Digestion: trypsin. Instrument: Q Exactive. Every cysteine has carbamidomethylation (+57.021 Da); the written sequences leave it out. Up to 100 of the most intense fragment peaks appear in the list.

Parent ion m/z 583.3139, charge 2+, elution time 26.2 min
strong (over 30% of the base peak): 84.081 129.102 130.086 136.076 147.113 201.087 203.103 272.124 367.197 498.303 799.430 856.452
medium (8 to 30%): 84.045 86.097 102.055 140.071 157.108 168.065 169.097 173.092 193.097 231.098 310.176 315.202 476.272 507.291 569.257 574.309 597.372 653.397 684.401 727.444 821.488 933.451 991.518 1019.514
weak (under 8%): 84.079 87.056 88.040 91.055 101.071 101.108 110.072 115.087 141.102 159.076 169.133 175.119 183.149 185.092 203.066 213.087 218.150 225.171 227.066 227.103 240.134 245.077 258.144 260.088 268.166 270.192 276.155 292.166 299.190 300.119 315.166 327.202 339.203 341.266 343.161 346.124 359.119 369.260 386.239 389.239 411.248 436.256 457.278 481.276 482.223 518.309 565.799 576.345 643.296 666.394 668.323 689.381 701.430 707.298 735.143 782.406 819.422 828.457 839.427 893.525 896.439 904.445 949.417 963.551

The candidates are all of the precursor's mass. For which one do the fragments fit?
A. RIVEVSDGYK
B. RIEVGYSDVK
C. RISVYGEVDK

(A)

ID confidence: firm
Ion assignments: 84.045 = immonium E-H2O | 84.081 = immonium K-NH3 | 86.097 = immonium L/I | 88.040 = immonium D | 101.108 = immonium K | 102.055 = immonium E | 129.102 = y1-H2O | 130.086 = y1-NH3 | 136.076 = immonium Y | 147.113 = y1 | 203.066 = int SD | 260.088 = int SDG | 270.192 = b2 | 292.166 = y2-H2O | 299.190 = b5++ | 310.176 = y2 | 341.266 = a3 | 367.197 = y3 | 369.260 = b3 | 481.276 = b4-NH3 | 482.223 = y4 | 498.303 = b4 | 569.257 = y5 | 574.309 = prec-H2O++ | 597.372 = b5 | 666.394 = b6-H2O | 668.323 = y6 | 684.401 = b6 | 782.406 = b7-NH3 | 799.430 = b7 | 828.457 = a8 | 839.427 = b8-NH3 | 856.452 = b8 | 896.439 = y8 | 991.518 = y9-H2O | 1019.514 = b9